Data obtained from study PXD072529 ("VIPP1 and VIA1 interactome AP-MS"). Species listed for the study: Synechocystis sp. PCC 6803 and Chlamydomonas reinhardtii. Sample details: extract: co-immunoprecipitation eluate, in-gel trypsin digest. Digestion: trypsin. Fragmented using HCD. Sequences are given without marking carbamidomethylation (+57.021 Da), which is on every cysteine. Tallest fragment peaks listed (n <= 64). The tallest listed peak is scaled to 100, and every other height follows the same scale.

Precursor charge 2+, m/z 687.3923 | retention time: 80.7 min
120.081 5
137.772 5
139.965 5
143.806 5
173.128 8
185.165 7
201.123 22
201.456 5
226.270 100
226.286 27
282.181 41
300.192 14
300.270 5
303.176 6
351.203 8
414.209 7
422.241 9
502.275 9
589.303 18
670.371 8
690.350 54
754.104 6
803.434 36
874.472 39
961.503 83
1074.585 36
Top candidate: LSVLSAITSAQQR (prob. 99%)
Modifications: none
Formula: C58H104N18O20
Calculated mass: 1372.7674 Da
Precursor mass error: +1.9 ppm
Explained intensity: 66%
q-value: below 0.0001
Protein's organism: Chlamydomonas reinhardtii
Identified fragments: 173.13 a2, 201.12 b2, 282.18 b3-H2O, 300.19 b3, 303.18 y2, 414.21 y3-NH3, 502.28 y4, 589.30 y5, 690.35 y6, 803.43 y7, 874.47 y8, 961.50 y9, 1074.59 y10